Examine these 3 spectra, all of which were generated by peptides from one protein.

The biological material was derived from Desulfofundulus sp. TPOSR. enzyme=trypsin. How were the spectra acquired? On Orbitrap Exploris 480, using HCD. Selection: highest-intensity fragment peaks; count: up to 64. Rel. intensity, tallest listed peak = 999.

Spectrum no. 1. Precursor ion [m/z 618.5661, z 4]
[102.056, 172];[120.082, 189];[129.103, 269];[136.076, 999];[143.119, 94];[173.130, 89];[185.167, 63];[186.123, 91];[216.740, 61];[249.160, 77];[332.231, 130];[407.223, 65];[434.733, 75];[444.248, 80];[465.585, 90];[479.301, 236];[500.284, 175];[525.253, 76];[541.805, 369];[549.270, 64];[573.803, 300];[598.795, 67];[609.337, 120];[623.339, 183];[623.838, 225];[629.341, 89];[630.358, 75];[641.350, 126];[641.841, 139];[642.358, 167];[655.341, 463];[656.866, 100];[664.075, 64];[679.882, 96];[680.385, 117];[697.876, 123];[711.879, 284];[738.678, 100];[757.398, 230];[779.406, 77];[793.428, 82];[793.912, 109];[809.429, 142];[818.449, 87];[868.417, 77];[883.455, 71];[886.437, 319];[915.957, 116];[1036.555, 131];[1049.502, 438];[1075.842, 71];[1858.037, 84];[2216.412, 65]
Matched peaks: 332.23 = y3 +GKK; 479.30 = y4 +F; 642.36 = y5 +Y; 757.40 = y6 +D; 886.44 = y7 +E; 1049.50 = y8 +Y; 525.25 = y8(2+); 629.34 = b5; 500.28 = b8(2+) +KEL; 573.80 = b9(2+) +M(+15.99); 655.34 = b10(2+) +Y; 711.88 = b11(2+) +I; 129.10 = y1-18; 868.42 = y7-18; 434.73 = b7-18(2+); 186.12 = int. GK; 102.06 = Imm-E; 120.08 = Imm-F; 136.08 = Imm-Y
First choice: RPLFDKELM(+15.99)YIYEDYFGKK (confidence 0.99)

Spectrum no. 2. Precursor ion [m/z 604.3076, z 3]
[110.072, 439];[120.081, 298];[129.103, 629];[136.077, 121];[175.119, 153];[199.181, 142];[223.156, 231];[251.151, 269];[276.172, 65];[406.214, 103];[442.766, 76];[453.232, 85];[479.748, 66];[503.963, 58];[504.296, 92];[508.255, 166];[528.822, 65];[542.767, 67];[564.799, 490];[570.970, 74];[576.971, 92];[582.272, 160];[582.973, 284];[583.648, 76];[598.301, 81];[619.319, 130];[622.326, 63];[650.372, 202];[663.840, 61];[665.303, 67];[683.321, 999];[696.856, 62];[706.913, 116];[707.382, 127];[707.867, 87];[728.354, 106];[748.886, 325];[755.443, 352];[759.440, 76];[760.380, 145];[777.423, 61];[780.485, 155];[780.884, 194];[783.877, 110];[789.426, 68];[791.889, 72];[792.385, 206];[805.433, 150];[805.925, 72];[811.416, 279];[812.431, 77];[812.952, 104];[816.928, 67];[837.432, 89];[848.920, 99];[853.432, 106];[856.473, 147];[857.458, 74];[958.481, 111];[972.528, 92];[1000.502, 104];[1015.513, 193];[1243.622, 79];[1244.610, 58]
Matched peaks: 175.12 = y1 +R; 453.23 = y3 +MF; 582.27 = y4 +E; 811.42 = y6 +KT; 406.21 = y6(2+); 958.48 = y7 +F; 479.75 = y7(2+); 1015.51 = y8 +G; 508.26 = y8(2+); 1243.62 = y10 +DL; 780.88 = y13(2+) +M(+15.99)GI; 837.43 = y14(2+) +L; 251.15 = b2 +HL; 683.32 = b6; 853.43 = b8 +LG; 1000.50 = b9 +F; 564.80 = b10(2+) +K; 748.89 = y13-64(2+); 805.43 = y14-64(2+); 504.30 = b5-64; 619.32 = b6-64; 665.30 = b6-18; 789.43 = b8-64; 223.16 = a2; 582.97 = precursor-64(3+); 598.30 = precursor-18(3+); 276.17 = int. FK; 110.07 = Imm-H; 120.08 = Imm-F
First choice: HLM(+15.99)GIDLGFKTEMFR (confidence 0.99)

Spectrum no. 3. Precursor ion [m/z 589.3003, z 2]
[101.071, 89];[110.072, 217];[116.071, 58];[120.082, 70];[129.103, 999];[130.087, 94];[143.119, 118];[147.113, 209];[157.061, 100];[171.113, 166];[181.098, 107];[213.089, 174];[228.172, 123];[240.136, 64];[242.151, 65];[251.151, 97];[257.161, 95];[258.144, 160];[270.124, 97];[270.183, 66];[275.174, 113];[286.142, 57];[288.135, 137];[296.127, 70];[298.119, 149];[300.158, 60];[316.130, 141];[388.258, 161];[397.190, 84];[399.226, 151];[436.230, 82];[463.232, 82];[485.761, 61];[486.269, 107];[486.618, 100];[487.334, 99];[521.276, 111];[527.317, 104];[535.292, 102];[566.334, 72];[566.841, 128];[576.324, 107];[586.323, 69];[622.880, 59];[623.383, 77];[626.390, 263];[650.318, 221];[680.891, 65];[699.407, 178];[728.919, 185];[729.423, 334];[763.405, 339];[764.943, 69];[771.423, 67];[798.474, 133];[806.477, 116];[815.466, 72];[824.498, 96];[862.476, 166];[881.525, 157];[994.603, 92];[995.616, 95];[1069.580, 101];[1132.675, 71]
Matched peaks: 147.11 = y1 +K; 521.28 = y4 +QM(+15.99)V; 650.32 = y5 +E; 763.41 = y6 +L; 862.48 = y7 +V; 316.13 = b2 +EW; 129.10 = y1-18; 130.09 = y1-17; 586.32 = y5-64; 699.41 = y6-64; 798.47 = y7-64; 298.12 = b2-18; 397.19 = b3-18; 288.14 = a2; 101.07 = Imm-Q
First choice: EWVLEQM(+15.99)VK (confidence 0.99)
Probable co-eluting peptide: VKLGLDPTAPDIHLGHTVVLQK (4+, m/z 588.59): 228.17 = b2; 275.17 = y2; 388.26 = y3; 626.39 = b6; 824.50 = y7; 881.53 = y8; 994.60 = y9

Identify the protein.
Homocitrate synthase NifV (SAMN02745219_02409, A0A1M6IT90, Desulfofundulus thermosubterraneus).

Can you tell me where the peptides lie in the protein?
EWVLEQMVK (125-133), HLMGIDLGFKTEMFR (255-269), RPLFDKELMYIYEDYFGKK (370-388).

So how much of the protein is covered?
Covered: 43 of 388 residues = 11%.